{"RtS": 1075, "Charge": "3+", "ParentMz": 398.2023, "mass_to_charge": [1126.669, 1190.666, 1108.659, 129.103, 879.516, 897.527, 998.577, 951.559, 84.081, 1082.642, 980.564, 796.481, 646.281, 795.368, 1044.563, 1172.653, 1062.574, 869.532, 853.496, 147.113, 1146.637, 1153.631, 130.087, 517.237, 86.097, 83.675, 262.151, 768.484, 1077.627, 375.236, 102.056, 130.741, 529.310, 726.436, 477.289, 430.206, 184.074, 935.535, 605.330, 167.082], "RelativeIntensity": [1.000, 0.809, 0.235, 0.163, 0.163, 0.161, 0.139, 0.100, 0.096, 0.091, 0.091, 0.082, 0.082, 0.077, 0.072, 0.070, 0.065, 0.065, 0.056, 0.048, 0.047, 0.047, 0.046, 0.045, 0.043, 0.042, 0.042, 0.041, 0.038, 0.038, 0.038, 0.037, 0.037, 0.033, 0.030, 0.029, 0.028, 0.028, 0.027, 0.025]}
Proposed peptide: ARSDSEATISR [fairly confident]
Elemental formula: C46H81N17O20 | Theoretical neutral mass: 1191.5844 Da | Precursor mass error: +0.6 ppm | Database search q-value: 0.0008 | Taxon: Homo sapiens | Measured neutral mass: 1191.585 Da | Order not fixed by the main ion series: A1-D4, A7-T8, S10-R11
Assignments:
| m/z | ion |
|---|---|
| 646.281 | b(6) |
| 517.237 | b(5) |
| 86.097 | imm(L/I) |
| 262.151 | y(2) |
| 375.236 | y(3) |
| 102.056 | imm(E) |
| 529.310 | y(5)-H2O |
| 430.206 | b(4) |

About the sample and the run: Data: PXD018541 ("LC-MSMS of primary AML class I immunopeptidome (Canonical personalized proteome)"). The sample analysed here came from Homo sapiens. About 98 million thawed leukemic blasts were snap-frozen. MHC class I peptides were immunopurified and analysed by label-free LC-MS/MS on a Q Exactive HF, mostly in two technical replicates per sample. The sample: material: xenograft tumor from NSG mouse; clinical group: acute myeloid leukemia; extract: MHC class I peptides. Enzyme field: none; sample not digested. These spectra were measured on Q Exactive HF.